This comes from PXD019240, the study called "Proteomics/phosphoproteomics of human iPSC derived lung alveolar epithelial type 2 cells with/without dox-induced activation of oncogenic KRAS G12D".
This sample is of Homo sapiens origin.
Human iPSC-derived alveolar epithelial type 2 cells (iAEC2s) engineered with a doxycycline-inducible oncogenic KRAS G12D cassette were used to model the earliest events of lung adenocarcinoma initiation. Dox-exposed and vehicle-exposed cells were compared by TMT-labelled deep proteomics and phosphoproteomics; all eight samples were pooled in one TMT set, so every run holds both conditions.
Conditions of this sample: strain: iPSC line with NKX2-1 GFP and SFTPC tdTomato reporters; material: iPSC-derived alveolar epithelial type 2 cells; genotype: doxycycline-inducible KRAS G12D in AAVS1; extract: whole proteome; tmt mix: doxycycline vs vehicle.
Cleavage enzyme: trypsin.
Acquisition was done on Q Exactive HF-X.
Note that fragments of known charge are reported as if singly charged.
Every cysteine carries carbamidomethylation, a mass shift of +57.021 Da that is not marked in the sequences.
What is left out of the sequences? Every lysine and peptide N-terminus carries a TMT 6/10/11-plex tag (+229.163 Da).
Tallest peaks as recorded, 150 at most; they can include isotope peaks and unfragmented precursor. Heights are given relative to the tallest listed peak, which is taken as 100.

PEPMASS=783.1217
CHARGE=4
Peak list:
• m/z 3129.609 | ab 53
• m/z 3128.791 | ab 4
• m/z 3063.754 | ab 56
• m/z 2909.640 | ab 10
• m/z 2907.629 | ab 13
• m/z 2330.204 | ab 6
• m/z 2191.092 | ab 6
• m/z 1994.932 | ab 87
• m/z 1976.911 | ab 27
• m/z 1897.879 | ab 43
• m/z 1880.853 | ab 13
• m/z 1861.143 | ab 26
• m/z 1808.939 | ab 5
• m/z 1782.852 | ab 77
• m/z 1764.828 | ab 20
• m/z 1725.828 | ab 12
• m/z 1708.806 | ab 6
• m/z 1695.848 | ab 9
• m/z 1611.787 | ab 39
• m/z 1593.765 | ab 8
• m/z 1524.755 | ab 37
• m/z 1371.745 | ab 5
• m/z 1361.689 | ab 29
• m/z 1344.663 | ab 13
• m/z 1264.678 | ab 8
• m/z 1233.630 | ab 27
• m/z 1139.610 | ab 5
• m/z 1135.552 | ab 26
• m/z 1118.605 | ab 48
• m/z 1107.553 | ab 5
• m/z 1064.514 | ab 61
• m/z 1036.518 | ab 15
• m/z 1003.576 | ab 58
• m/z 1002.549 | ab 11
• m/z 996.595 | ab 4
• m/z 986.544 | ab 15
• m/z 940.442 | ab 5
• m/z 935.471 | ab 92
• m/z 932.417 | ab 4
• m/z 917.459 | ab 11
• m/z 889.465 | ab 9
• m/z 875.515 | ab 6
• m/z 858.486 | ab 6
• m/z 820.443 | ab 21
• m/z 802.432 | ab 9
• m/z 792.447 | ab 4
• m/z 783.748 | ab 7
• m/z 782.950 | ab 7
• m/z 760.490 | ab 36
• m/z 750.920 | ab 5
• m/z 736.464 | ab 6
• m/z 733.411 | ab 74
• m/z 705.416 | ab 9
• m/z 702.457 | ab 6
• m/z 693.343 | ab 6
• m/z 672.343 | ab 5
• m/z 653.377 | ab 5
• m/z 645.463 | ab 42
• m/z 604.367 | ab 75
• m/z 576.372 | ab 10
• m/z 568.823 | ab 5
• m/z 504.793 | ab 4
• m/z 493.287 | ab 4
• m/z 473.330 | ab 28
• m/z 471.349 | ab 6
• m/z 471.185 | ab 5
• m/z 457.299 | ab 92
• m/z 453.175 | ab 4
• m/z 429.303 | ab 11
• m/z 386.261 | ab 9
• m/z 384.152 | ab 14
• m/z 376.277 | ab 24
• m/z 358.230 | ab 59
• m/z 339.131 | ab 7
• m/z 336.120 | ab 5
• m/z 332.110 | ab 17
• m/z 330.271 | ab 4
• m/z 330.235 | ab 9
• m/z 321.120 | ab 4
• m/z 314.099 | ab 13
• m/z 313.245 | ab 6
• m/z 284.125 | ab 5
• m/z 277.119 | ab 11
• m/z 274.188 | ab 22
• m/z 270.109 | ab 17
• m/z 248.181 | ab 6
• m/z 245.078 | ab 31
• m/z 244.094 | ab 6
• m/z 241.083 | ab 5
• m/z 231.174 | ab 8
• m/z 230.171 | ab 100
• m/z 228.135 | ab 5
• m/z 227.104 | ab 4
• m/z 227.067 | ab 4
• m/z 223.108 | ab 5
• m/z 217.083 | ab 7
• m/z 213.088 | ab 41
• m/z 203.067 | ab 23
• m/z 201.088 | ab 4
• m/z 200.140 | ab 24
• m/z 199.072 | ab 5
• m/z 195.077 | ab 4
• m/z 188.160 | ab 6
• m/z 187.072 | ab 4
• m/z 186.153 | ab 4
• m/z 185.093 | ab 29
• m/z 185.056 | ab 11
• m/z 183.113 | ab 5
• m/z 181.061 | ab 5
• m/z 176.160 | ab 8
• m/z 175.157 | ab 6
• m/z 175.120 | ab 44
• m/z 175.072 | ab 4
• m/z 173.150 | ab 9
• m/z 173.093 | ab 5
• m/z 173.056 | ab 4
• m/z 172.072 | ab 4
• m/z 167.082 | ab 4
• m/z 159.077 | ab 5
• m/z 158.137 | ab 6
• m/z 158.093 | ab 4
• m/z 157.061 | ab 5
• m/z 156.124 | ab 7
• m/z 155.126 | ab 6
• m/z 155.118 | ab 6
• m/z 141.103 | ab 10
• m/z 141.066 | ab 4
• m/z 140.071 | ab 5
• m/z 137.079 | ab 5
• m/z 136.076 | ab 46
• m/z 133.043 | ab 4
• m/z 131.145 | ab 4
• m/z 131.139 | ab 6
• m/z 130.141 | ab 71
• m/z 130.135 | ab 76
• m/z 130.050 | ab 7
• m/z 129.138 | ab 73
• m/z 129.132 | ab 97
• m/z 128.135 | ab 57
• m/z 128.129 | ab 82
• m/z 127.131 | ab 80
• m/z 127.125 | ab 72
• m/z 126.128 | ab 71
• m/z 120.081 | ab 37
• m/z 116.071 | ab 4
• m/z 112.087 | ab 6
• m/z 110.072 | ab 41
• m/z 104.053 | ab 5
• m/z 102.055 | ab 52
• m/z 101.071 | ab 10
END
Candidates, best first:
1. QVFESDEAPDGNSYQDDQDDLKR: 99%
Modifications: only the fixed ones
Elemental formula: C126[13C]8H203N33[15N]2O51
Theoretical neutral mass: 3128.4576 Da
Mass error: +0.0 ppm
Explained intensity: 80%
Cleavages seen: 21 of 22
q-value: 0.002
Residues the ladder does not order: L21-K22
Interpreted peaks: 101.071 [imm. Q]; 102.055 [imm. E]; 112.087 [imm. R-NH3]; 120.081 [imm. F]; 126.128 [tag reporter]; 127.125 [tag reporter]; 127.131 [tag reporter]; 128.129 [tag reporter]; 128.135 [tag reporter]; 129.132 [tag reporter]; 129.138 [tag reporter]; 130.135 [tag reporter]; 130.141 [tag reporter]; 131.139 [tag reporter]; 131.145 [tag reporter]; 136.076 [imm. Y]; 137.079 [imm. Y M+1]; 158.093 [y(1)-NH3]; 172.072 [int(GN)]; 173.056 [int(DG)]; 173.093 [int(EA-CO)]; 175.072 [int(SD-CO)]; 175.120 [y(1)]; 185.056 [int(SD-H2O)]; 185.093 [int(PD-CO)]; 199.072 [int(ES-H2O)]; 201.088 [int(EA)]; 203.067 [int(SD)]; 213.088 [int(PD)]; 217.083 [int(ES)]; 227.067 [int(DE-H2O)]; 230.171 [intact tag]; 231.174 [intact tag M+1]; 244.094 [int(QD)]; 245.078 [int(DE)]; 270.109 [int(PDG)]; 277.119 [int(FE)]; 284.125 [int(APD)]; 314.099 [int(ESD-H2O)]; 330.235 [a(1)]; 332.110 [int(ESD)]; 358.230 [b(1)]; 384.152 [int(PDGN)]; 429.303 [a(2)]; 457.299 [b(2)]; 471.185 [int(PDGNS)]; 471.349 [int(LK)]; 493.287 [y(6)-H2O(2+)]; 576.372 [a(3)]; 604.367 [b(3)]; 645.463 [y(3)]; 672.343 [y(9)-H2O(2+)]; 705.416 [a(4)]; 733.411 [b(4)]; 760.490 [y(4)]; 792.447 [a(5)]; 802.432 [b(5)-H2O]; 820.443 [b(5)]; 858.486 [y(5)-NH3]; 875.515 [y(5)]; 917.459 [b(6)-H2O]; 935.471 [b(6)]; 940.442 [y(14)-H2O(2+)]; 986.544 [y(6)-NH3]; 1003.576 [y(6)]; 1036.518 [a(7)]; 1064.514 [b(7)]; 1107.553 [a(8)]; 1118.605 [y(7)]; 1135.552 [b(8)]; 1233.630 [y(8)]; 1344.663 [y(9)-NH3]; 1361.689 [y(9)]; 1524.755 [y(10)]; 1593.765 [y(11)-H2O]; 1611.787 [y(11)]; 1708.806 [y(12)-NH3]; 1725.828 [y(12)]; 1764.828 [y(13)-H2O]; 1782.852 [y(13)]; 1880.853 [y(14)-NH3]; 1897.879 [y(14)]; 1976.911 [y(15)-H2O]; 1994.932 [y(15)]